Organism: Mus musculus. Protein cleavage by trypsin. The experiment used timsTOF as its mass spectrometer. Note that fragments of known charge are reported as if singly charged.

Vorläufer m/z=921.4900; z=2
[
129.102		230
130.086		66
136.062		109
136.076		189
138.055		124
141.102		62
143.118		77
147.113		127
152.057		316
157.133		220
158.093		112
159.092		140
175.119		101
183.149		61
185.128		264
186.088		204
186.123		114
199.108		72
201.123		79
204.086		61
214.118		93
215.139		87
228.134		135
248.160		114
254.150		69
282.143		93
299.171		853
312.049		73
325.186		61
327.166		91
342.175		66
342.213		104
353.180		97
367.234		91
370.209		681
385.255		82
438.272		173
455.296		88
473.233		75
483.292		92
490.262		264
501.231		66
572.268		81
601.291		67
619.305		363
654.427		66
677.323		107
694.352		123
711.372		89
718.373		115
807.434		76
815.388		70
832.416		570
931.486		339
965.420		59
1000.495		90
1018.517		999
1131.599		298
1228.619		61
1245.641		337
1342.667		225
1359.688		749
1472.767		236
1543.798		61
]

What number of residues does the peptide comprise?
17 residues in total.

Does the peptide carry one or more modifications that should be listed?
No, none to report.

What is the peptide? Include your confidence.
ALNALNNLSVNVENQTK
Confidence: 0.99

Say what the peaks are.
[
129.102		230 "y1-H2O"
130.086		66 "y1-NH3"
136.062		109 "none"
136.076		189 "none"
138.055		124 "none"
141.102		62 "none"
143.118		77 "none"
147.113		127 "y1"
152.057		316 "none"
157.133		220 "a2"
158.093		112 "int. NA-CO"
159.092		140 "none"
175.119		101 "none"
183.149		61 "none"
185.128		264 "b2"
186.088		204 "int. NA"
186.123		114 "int. VN-CO"
199.108		72 "none"
201.123		79 "int. LS"
204.086		61 "none"
214.118		93 "int. VN"
215.139		87 "none"
228.134		135 "int. LN"
248.160		114 "y2"
254.150		69 "none"
282.143		93 "b3-NH3"
299.171		853 "b3"
312.049		73 "none"
325.186		61 "none"
327.166		91 "none"
342.175		66 "int. LNN"
342.213		104 "a4"
353.180		97 "b4-NH3"
367.234		91 "none"
370.209		681 "b4"
385.255		82 "none"
438.272		173 "none"
455.296		88 "a5"
473.233		75 "y4-NH3"
483.292		92 "b5"
490.262		264 "y4"
501.231		66 "none"
572.268		81 "none"
601.291		67 "y5-H2O"
619.305		363 "y5"
654.427		66 "none"
677.323		107 "none"
694.352		123 "b7-NH3"
711.372		89 "b7"
718.373		115 "y6"
807.434		76 "b8-NH3"
815.388		70 "y7-NH3"
832.416		570 "y7"
931.486		339 "y8"
965.420		59 "none"
1000.495		90 "none"
1018.517		999 "y9"
1131.599		298 "y10"
1228.619		61 "y11-NH3"
1245.641		337 "y11"
1342.667		225 "y12-NH3"
1359.688		749 "y12"
1472.767		236 "y13"
1543.798		61 "y14"
]

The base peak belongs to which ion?
The signal at m/z 1018.517 is annotated y9: the last 9 residues (SVNVENQTK), charge 1+.

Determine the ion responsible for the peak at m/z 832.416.
The peak at m/z 832.416 is the ion y7, which here means the last 7 residues (NVENQTK), charge 1+.

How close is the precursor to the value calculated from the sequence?
We calculate m/z 921.4894, so the error is +0.6 ppm.

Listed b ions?
b2, b3, b4, b5 and b7.